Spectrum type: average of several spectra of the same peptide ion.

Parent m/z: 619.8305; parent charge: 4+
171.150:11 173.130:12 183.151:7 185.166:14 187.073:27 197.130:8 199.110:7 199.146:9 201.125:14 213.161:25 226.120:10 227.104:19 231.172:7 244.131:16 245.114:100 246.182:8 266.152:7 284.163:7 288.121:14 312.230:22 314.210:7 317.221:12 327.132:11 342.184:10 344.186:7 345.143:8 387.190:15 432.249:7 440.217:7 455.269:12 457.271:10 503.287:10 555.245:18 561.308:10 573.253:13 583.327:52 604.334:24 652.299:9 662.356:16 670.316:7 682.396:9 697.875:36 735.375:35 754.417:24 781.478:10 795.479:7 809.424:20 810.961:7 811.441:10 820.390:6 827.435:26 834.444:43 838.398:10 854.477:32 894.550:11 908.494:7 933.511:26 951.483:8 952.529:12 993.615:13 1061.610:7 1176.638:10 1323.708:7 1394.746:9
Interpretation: DATGIDPVSLIAFDKVVMTADAVK (99%)
Modifications: none
Molecular formula: C110H182N26O36S
Explained intensity: 55%
Bonds covered: 19 of 23
Source protein: Large ribosomal subunit protein uL4 (rplD, P60723)
Protein positions: 171-194
Taxon: Escherichia coli
Ions assigned: y2 (246.182) | y3 (317.221) | y4 (432.249) | y5 (503.287) | y6 (604.334) | y7 (735.375) | y8 (834.444) | y9 (933.511) | y10 (1061.610) | y11 (1176.638) | y12 (1323.708) | y12 2+ (662.356) | y13 (1394.746) | y13 2+ (697.875) | y14 2+ (754.417) | y15 2+ (810.961) | y16 2+ (854.477) | b2 (187.073) | b3 (288.121) | b4 (345.143) | b6 (573.253) | b4-H2O (327.132) | b5-H2O (440.217) | b6-H2O (555.245) | b7-H2O (652.299) | b9-H2O (838.398) | b10-H2O (951.483) | internal-VV-CO (171.150) | internal-SL-CO (173.130) | internal-PV (197.130) | internal-VV (199.146) | internal-SL (201.125) | internal-DK (244.131) | internal-PVS-H2O (266.152) | internal-PVS (284.163) | internal-SLI (314.210) | internal-TGID (387.190)

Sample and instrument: Species of origin: Escherichia coli. Dissociation method: HCD.